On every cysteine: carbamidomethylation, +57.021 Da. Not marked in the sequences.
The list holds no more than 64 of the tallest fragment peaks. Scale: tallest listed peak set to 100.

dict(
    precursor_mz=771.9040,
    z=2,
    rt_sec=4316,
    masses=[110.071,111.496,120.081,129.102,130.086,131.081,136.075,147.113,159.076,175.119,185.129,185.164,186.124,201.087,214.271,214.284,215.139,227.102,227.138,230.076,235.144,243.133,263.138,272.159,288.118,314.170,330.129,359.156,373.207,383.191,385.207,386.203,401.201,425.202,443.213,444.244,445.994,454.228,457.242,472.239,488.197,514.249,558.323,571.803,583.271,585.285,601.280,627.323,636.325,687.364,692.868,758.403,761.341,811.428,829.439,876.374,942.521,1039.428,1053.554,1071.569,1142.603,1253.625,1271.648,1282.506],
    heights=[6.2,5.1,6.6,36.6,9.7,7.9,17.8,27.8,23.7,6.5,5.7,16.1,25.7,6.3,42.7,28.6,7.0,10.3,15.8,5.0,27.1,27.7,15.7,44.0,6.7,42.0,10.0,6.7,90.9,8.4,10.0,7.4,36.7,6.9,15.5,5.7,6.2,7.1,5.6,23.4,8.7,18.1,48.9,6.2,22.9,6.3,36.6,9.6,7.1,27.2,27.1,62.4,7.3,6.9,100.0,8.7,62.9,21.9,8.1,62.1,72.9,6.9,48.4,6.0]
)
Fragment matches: 147.113 y_1; 373.207 y_3; 558.323 y_5; 687.364 y_6; 758.403 y_7; 829.439 y_8; 942.521 y_9; 1071.569 y_10; 1142.603 y_11; 571.803 y_11++; 1271.648 y_12; 636.325 y_12++; 692.868 y_13++; 159.076 b_2; 272.159 b_3; 401.201 b_4; 472.239 b_5; 601.280 b_6; 129.102 y_1-H2O; 130.086 y_1-NH3; 811.428 y_8-H2O; 1053.554 y_10-H2O; 1253.625 y_12-H2O; 627.323 y_12-H2O++; 383.191 b_4-H2O; 454.228 b_5-H2O; 583.271 b_6-H2O; 131.081 a_2; 444.244 a_5; 185.129 int(AI); 186.124 int(GK); 201.087 int(EA); 215.139 int(IE-CO); 227.102 int(PE); 243.133 int(IE); 314.170 int(AIE); 330.129 int(EAE); 385.207 int(AIEA); 386.203 int(AEGK); 443.213 int(IEAE)
Candidate sequences:
- SAIEAELAAEGKPEK, 99%
Formula: C66H111N17O25
Calculated mass: 1541.7937 Da
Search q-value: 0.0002
Measured neutral mass: 1541.793 Da
Order not fixed by the main ion series: S1-A2, G11-K12, P13-E14

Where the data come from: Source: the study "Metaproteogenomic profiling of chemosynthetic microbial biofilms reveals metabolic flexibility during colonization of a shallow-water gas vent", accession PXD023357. Recorded for this sample: organism: microbial mat metagenome (Epsilon- and Gammaproteobacteria); material: filamentous microbial biofilm; setting: shallow-water marine gas vent, about 3 m depth; extract: total protein, Laemmli buffer and urea, in-gel trypsin digest; method: label-free nanoLC-MS/MS, C18, Q Exactive HF, data-dependent acquisition. Proteolysis was carried out with trypsin.